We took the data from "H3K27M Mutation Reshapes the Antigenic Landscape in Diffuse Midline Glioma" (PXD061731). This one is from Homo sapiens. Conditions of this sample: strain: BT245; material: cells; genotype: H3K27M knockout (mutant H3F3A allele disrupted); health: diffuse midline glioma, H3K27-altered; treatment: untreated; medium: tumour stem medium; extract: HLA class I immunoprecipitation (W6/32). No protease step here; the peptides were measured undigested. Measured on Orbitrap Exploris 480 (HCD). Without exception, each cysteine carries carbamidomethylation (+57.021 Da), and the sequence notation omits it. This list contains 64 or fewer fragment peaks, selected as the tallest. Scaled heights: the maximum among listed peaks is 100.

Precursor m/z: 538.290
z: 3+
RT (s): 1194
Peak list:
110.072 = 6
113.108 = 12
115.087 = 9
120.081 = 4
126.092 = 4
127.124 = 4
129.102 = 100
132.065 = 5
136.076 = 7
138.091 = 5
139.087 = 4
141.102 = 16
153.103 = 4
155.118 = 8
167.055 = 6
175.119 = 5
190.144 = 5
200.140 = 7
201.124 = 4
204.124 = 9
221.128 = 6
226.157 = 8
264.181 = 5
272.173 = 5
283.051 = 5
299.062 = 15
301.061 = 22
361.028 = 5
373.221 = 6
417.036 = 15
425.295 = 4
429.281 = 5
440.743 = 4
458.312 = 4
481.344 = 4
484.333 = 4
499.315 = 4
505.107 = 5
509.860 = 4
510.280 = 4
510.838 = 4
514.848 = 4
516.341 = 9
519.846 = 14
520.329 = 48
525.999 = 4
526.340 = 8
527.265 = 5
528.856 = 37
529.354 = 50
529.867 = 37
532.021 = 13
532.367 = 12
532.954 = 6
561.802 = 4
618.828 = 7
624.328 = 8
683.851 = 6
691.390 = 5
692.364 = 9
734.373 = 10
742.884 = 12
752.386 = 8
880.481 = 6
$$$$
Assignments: 110.072 -> H immonium; 120.081 -> F immonium; 175.119 -> y1+; 272.173 -> y2+; 373.221 -> y3+; 440.743 -> y7++; 510.280 -> y4+; 561.802 -> y9++; 618.828 -> y10++; 624.328 -> y5+; 683.851 -> y11-NH3++; 692.364 -> y11++; 734.373 -> y6-H2O+; 742.884 -> y12++; 752.386 -> y6+; 880.481 -> y7+
Plausible peptides:
* KTFNLEKQNHTPR (confident, 99%)
Mods: none; Formula: C70H113N23O21; Calculated mass: 1611.8481 Da; Intensity explained: 15%; Backbone bonds with an ion: 11 of 12; From protein: Non-POU domain-containing octamer-binding protein (NONO, Q15233); Species: Homo sapiens; Observed mass: 1611.848 Da; Residues whose order the peaks leave open: L5-E6